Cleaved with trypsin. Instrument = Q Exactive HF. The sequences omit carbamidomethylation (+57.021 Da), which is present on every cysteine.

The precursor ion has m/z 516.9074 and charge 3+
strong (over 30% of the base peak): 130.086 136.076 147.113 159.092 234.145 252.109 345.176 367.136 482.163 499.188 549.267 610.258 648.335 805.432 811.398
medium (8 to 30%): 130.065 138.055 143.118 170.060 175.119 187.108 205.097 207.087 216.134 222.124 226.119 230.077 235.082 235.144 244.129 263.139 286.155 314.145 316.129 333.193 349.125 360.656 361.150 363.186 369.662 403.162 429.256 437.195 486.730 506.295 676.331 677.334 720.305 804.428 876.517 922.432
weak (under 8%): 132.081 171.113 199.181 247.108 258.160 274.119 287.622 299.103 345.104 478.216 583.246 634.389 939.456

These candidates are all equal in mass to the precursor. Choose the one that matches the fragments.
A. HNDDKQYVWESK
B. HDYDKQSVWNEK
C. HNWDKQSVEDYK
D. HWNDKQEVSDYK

The peptide is HNDDKQYVWESK (A).

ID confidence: high, 99%
Fragment annotation:
y1-NH3	130.086
Y immonium	136.076
y1	147.113
W immonium	159.092
y2-H2O	216.134
internal ND	230.077
y2	234.145
b2-NH3	235.082
internal YV-CO	235.144
internal DK	244.129
b2	252.109
internal VW-CO	258.160
internal YV	263.139
internal VW	286.155
internal WE	316.129
internal NDD	345.104
y3-H2O	345.176
b3-H2O	349.125
b6-H2O 2+	360.656
b6-NH3 2+	361.150
y3	363.186
b3	367.136
b6 2+	369.662
internal WES	403.162
b4	482.163
y4	549.267
b5	610.258
y5	648.335
b6-H2O	720.305
y6	811.398
y7-NH3	922.432
y7	939.456